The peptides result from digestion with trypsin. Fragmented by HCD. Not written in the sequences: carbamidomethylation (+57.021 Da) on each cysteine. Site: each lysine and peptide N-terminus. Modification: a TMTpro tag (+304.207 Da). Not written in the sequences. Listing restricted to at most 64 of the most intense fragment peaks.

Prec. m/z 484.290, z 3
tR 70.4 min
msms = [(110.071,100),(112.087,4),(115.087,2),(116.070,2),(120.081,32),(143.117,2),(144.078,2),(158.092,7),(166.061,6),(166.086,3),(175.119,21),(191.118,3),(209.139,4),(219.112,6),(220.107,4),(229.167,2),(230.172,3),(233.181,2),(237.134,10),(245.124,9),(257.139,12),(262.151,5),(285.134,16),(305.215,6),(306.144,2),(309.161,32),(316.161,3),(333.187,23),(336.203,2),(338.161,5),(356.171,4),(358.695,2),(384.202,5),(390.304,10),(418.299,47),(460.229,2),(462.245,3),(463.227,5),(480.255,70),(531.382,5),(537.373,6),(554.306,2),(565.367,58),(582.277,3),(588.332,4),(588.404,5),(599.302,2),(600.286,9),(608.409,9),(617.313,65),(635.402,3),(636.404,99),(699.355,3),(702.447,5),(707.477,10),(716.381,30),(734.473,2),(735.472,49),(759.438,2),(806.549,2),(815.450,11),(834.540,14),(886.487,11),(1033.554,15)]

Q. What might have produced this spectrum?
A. LFAVVHFASR
Estimated probability: 0.99
Runners-up: none

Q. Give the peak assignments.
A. immonium H = 110.071, b3 = 636.404, y4 = 480.255, y5 = 617.313, b2 = 565.367, b4 = 735.472, b1 = 418.299, immonium F = 120.081, y5^2+ = 309.161, y6 = 716.381, y3 = 333.187, y1 = 175.119, int(HF) = 285.134, y9 = 1033.554, b5 = 834.540, int(HF-CO) = 257.139, y7 = 815.450, y8 = 886.487, a4 = 707.477, int(VH) = 237.134, a1 = 390.304, a3 = 608.409, y2-NH3 = 245.124, y5-NH3 = 600.286, y1-NH3 = 158.092, int(FA) = 219.112, tag ion = 305.215, a2 = 537.373, y2 = 262.151, y4-NH3 = 463.227, int(VHF) = 384.202, int(VH-CO) = 209.139, immonium R-NH3 = 112.087, int(HFA) = 356.171, y3-NH3 = 316.161, y4-H2O = 462.245, int(FA-CO) = 191.118, y6-NH3 = 699.355, y6^2+ = 358.695, y5-H2O = 599.302, int(VVH) = 336.203, int(FAS) = 306.144, a5 = 806.549

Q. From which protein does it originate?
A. Large ribosomal subunit protein bL21m (MRPL21, Q7Z2W9), residues 95 to 104.

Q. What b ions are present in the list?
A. b1, b2, b3, b4 and b5.

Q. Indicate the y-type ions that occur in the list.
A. y1, y2, y3, y4, y5, y6, y7, y8 and y9.